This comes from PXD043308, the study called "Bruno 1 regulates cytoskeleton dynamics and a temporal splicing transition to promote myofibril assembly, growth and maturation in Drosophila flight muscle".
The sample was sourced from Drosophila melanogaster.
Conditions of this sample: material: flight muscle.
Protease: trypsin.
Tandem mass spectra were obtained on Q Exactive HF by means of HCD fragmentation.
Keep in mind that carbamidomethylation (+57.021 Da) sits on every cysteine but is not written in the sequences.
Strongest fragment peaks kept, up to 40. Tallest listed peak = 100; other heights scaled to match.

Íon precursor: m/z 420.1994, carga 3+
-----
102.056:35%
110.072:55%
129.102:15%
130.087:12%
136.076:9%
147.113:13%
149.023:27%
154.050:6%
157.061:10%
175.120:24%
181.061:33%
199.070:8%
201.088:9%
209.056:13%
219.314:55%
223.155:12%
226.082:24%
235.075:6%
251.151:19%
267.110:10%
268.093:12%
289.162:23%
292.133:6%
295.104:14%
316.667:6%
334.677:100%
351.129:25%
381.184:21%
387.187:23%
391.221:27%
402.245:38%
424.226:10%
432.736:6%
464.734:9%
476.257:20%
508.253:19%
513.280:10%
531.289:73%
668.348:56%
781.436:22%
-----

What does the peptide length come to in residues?
10 amino acid residues.

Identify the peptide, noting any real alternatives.
ENSM(+15.99)IHELNR (confident, 99%)

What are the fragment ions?
mz,ion
175.120,y1
289.162,y2
402.245,y3
531.289,y4
668.348,y5
334.677,y5++
781.436,y6
391.221,y6++
464.734,y7++
508.253,y8++
513.280,y4-H2O
432.736,y7-CH4SO++
476.257,y8-CH4SO++
226.082,b2-H2O
102.056,a1
223.155,IH-CO internal
235.075,SM(+15.99) internal
251.151,IH internal
267.110,HE internal
110.072,Imm-H

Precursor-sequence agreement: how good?
With a calculated m/z of 420.1997, the error comes to -0.6 ppm.

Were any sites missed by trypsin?
Zero missed sites.

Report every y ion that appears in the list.
y1, y2, y3, y4, y5, y6, y7 and y8.

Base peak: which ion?
It is y5++ at m/z 334.677: the last 5 residues (HELNR), charge 2+.